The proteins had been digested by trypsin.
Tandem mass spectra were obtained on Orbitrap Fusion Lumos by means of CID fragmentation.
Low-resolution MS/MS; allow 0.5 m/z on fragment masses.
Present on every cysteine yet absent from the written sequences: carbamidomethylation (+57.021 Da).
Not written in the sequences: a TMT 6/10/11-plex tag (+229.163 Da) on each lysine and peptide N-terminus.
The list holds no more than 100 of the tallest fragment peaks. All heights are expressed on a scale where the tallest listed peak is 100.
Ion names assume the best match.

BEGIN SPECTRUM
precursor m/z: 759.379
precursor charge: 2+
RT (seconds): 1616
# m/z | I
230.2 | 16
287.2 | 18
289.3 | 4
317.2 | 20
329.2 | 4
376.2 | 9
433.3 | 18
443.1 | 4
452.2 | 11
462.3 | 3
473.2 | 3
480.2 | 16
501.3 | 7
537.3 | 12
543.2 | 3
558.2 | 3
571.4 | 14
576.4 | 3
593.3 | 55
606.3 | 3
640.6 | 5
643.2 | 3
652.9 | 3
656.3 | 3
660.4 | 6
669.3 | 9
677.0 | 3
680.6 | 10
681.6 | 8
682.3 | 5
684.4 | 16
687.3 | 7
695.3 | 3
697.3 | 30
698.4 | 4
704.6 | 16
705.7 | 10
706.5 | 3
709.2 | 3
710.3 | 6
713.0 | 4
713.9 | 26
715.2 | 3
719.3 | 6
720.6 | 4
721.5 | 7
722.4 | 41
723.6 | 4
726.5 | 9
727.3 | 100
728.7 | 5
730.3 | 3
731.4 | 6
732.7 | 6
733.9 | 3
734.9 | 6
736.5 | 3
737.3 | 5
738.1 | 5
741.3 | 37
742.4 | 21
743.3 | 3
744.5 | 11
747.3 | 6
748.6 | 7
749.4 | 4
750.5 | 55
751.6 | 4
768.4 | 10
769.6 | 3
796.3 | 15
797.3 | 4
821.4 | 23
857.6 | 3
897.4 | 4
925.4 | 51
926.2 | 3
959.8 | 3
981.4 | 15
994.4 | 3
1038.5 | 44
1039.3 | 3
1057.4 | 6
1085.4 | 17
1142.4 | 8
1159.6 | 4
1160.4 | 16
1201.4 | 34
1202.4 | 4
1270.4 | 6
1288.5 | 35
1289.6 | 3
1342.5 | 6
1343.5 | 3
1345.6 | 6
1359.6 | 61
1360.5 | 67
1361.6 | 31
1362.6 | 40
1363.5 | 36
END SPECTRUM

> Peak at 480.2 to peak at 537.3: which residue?
The gap is 57.1, which matches glycine (G), residue mass 57.0.

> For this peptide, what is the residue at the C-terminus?
K = lysine.

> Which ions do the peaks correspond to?
y1 at 376.2, y2 at 433.3, y3 at 593.3, y4 at 722.4, y5 at 821.4, y6 at 981.4, y7 at 1038.5, y8 at 1201.4, b1 at 317.2, b2 at 480.2, b3 at 537.3, b4 at 697.3, b5 at 796.3, b6 at 925.4, b7 at 1085.4, b8 at 1142.4, b2-H2O at 462.3, a1 at 289.3, a2 at 452.2, a4 at 669.3, a5 at 768.4, a6 at 897.4, a7 at 1057.4, prec-H2O++ at 750.5, b4 iso1 at 698.4, y4 iso1 at 723.6, b5 iso1 at 797.3, b6 iso1 at 926.2, y7 iso1 at 1039.3, y8 iso1 at 1202.4

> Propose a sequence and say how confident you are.
SYGCVECGK, very high

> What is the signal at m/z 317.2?
The ion observed at m/z 317.2 is b1. It represents the first residue (S), charge 1+.